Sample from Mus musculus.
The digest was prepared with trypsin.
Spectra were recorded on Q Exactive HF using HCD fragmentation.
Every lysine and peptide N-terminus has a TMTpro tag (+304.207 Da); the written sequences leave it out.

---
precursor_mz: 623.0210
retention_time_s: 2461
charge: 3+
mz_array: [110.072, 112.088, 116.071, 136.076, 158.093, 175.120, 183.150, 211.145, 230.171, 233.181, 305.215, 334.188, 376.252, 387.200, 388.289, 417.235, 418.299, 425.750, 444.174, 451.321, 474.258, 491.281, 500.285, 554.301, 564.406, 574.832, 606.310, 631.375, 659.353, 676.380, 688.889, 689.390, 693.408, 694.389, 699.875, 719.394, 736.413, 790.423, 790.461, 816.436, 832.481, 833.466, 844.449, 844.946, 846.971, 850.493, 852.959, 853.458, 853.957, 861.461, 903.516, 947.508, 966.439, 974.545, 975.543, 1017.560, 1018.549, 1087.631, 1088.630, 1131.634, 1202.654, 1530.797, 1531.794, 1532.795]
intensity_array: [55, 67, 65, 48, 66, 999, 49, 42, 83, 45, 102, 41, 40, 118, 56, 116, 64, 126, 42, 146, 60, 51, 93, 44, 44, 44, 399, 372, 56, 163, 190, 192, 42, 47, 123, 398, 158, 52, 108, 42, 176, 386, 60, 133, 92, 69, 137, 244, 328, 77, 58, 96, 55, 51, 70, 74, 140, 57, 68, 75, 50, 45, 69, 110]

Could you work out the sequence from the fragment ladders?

The precursor is at m/z 623.0210, its charge is 3+, and its neutral mass is 1866.041 Da.

y ladder as read from the C-terminus, with water plus a proton (19.018) as the base:
y1 175.120: +156.102 = R
y3 387.200: +212.080 = a gap that could be D + P
y4 500.285: +113.085 = L/I
y ion 850.493: +350.208 = residues left unassigned
Last y ion to MH+: 1016.56 = residues left unassigned

For the b series, read from the N-terminus and start from a proton (1.007):
b1 376.252: +375.245 = A with the terminal +304.21
b2 491.281: +115.029 = D
b3 606.310: +115.029 = D
b4 719.394: +113.084 = L/I
b5 832.481: +113.087 = L/I
b6 903.516: +71.035 = A
b7 1017.560: +114.044 = N

Partial sequence: ADDLLAN<350.208>L<212.080>R. L is written for L/I.

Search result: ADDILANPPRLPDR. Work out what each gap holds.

The gap of 350.208 is PPR, calculated 350.207.
The gap of 212.080 is PD, calculated 212.080.
Whole peptide: calculated 1866.028 Da, measured 1866.041.

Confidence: 0.99
Fragment annotation: 112.088 = immonium R-NH3 | 158.093 = y_1-NH3 | 175.120 = y_1 | 183.150 = int. LP-CO | 211.145 = int. LP | 305.215 = cleaved tag | 376.252 = b_1 | 387.200 = y_3 | 417.235 = y_7-NH3²⁺ | 425.750 = y_7²⁺ | 474.258 = y_8-NH3²⁺ | 491.281 = b_2 | 500.285 = y_4 | 574.832 = y_10²⁺ | 606.310 = b_3 | 631.375 = y_11²⁺ | 676.380 = int. PPRLPD | 688.889 = y_12²⁺ | 689.390 = y_12²⁺ 13C | 719.394 = b_4 | 736.413 = y_6-NH3 | 832.481 = b_5 | 833.466 = y_7-NH3 | 846.971 = b_13²⁺ | 850.493 = y_7 | 903.516 = b_6 | 947.508 = y_8-NH3 | 1017.560 = b_7 | 1018.549 = y_9-NH3 | 1131.634 = y_10-NH3